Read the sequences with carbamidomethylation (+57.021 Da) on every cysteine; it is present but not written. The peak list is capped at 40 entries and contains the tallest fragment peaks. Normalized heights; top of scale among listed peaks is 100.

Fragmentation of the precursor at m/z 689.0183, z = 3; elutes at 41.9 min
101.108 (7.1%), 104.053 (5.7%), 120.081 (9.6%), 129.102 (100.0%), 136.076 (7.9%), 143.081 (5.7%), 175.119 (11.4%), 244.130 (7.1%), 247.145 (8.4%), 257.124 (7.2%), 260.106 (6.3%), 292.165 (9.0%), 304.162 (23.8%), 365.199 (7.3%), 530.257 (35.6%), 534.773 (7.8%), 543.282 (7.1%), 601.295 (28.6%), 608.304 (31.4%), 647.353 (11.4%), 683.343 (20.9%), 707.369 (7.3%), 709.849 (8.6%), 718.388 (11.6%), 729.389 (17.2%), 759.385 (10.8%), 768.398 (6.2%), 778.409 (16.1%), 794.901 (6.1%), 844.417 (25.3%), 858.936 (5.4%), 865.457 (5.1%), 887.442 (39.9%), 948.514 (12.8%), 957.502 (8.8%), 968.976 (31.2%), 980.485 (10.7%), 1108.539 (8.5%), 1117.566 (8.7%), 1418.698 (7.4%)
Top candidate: KYGGAAVAFDQIDKAPEER - 0.99
Molecular formula: C91H141N25O30
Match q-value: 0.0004
Protein: Elongation factor Tu (tuf, A0ABT6T976)
Precursor neutral mass: 2064.033 Da
Residues whose order the peaks leave open: G4-A5, P16-E17
Explained peaks: {"101.108": "a1", "120.081": "F immonium", "136.076": "Y immonium", "143.081": "int. AA", "175.119": "y1", "244.130": "int. DK", "257.124": "int. GGAA", "292.165": "b2", "304.162": "y2", "365.199": "y6^2+", "530.257": "y4", "534.773": "y9-17^2+", "543.282": "y9^2+", "601.295": "y5", "647.353": "b7", "683.343": "p-17^3+", "709.849": "y12^2+", "718.388": "b8", "729.389": "y6", "759.385": "y13^2+", "768.398": "b15^2+", "794.901": "y14^2+", "844.417": "y7", "858.936": "y16^2+", "865.457": "b9", "887.442": "y17^2+", "957.502": "y8", "968.976": "y18^2+", "980.485": "b10", "1108.539": "b11", "1418.698": "y12"}

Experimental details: Sample: Cohnella sp. Recorded for this sample: strain: 56 VKM B-36720; genome: JAZDQE000000000; material: culture supernatant (secretome); extract: in-gel tryptic digest. Proteolysis: trypsin. The measurements used Q Exactive HF as the mass spectrometer and HCD for fragmentation.